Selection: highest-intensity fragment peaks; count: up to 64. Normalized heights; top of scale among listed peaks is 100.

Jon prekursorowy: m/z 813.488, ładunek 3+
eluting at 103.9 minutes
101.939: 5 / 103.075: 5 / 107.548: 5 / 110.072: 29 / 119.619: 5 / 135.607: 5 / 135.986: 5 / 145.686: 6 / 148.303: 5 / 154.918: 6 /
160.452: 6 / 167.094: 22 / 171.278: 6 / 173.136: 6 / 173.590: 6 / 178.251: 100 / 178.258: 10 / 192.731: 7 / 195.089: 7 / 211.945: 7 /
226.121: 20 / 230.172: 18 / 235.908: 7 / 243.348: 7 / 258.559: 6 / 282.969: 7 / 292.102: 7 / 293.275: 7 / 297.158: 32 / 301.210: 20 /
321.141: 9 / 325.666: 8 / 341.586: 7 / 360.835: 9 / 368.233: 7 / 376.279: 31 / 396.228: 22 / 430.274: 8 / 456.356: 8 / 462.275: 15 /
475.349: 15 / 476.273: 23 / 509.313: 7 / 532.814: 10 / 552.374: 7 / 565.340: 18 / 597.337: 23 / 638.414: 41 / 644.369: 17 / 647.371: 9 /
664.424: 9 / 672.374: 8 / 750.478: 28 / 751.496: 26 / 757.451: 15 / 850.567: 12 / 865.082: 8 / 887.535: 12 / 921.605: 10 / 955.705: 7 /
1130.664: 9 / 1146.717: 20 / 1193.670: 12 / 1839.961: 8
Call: [TMT6plex]-APM[Oxidation]VIGHLEVPQAVIYVK[TMT6plex] (0.99)
Modified residues: a TMT 6/10/11-plex tag on the N-terminus, oxidation on M3 and a TMT 6/10/11-plex tag on K18
Elemental formula: C108[13C]8H190N24[15N]2O28S
Calculated mass: 2437.4173 Da
Explained intensity: 50%
Cleavages seen: 13 of 17
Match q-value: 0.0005
Taxon: Desulfitobacterium hafniense
Precursor neutral mass: 2437.442 Da
Fragment matches: 638.414 y3; 297.158 int PQA; 376.279 y1; 110.072 imm. H; 750.478 b6-CH4SO; 751.496 y4; 597.337 b9++; 476.273 b7++; 396.228 int VPQA; 301.210 b1; 1146.717 y8; 230.172 cleaved tag; 644.369 b4; 757.451 b5; 475.349 y2; 850.567 y5; 887.535 b7-CH4SO; 1193.670 b9; 921.605 y6; 532.814 b8++; 672.374 int PQAVIY; 509.313 int PQAVI

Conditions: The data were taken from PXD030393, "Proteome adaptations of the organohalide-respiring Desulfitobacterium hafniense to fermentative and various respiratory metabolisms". Taxon: Desulfitobacterium hafniense DCB-2. Sample details: strain: DCB-2; material: cells; extract: OFF-Gel peptide fraction; fraction: 09. The digest was prepared with trypsin. Instrument: Orbitrap Fusion Lumos (fragmentation by HCD).